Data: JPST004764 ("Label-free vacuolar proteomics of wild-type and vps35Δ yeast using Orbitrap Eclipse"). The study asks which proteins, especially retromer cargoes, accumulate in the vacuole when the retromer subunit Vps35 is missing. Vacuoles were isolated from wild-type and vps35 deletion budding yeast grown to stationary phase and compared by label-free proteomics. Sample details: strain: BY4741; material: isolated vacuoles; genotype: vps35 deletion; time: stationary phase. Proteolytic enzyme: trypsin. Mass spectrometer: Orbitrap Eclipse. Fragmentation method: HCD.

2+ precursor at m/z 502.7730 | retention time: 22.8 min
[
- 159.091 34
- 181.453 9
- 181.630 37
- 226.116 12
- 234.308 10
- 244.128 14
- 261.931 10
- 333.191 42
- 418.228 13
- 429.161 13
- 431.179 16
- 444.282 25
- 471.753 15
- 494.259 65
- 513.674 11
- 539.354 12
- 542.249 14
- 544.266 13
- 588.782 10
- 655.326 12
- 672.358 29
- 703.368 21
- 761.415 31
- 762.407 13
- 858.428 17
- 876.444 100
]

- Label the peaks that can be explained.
  333.191 [y2 +WK], 761.415 [y6], 876.444 [y7 +D], 244.128 [b2 +KD], 672.358 [b6], 858.428 [b7 +W], 226.116 [b2-H2O], 429.161 [b4-NH3], 542.249 [b5-NH3], 655.326 [b6-NH3], 494.259 [parent-NH3++], 431.179 [int(DSDL)], 159.091 [immonium W]

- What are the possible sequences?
  KDSDLLWK (prob. 95%)

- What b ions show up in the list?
  b2, b6 and b7.